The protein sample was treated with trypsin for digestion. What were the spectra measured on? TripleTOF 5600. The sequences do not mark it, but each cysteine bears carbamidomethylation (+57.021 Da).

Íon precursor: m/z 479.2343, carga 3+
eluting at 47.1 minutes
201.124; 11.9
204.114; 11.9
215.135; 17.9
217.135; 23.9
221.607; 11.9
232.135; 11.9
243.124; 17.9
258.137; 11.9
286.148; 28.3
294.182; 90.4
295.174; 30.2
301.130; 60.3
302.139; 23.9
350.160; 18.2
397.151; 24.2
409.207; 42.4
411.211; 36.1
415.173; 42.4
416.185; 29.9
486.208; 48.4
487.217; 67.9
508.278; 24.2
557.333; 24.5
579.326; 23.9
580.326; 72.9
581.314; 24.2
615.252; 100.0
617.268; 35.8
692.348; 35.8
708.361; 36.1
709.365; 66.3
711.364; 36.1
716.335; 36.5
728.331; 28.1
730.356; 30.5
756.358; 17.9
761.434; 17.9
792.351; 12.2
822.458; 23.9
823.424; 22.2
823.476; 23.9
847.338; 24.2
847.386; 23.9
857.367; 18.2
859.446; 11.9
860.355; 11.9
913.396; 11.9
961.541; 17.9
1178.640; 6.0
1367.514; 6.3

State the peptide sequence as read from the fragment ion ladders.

The precursor is at m/z 479.2343, its charge is 3+, and its neutral mass is 1434.681 Da.

y ladder, starting at 19.018 for water plus a proton, read from the C-terminus:
y2 294.182: +275.164 = a gap (could be F + K, in either order)
y3 409.207: +115.025 = D
y4 508.278: +99.071 = V
y6 708.361: +200.083 = a gap (could be A + E, in either order)
Last y ion to MH+: 727.33 = a stretch of undetermined residues

b ions, from the N-terminus, starting at a proton (1.007):
b2 301.130: +300.123 = a gap (could be H + Y, or N + W, in either order)
b3 415.173: +114.043 = N
b4 486.208: +71.035 = A
b5 615.252: +129.044 = E
b6 728.331: +113.079 = L/I
b7 857.367: +129.036 = E

b 857.367 plus y 508.278 differs from the neutral mass plus two protons by 71.05 = A

Partial sequence: {300.123}NAELEAVD{275.164}. L = Leu or Ile.

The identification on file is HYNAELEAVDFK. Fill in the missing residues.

The gap of 300.123 is HY, calculated 300.122.
The gap of 275.164 is FK, calculated 275.163.
Its calculated mass is 1434.678 Da, and the precursor gives 1434.681.

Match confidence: near certain, 99%
Fragment matches: {"y2": 294.182, "y3": 409.207, "y4": 508.278, "y6": 708.361, "b2": 301.130, "b3": 415.173, "b4": 486.208, "b5": 615.252, "b6": 728.331, "b7": 857.367}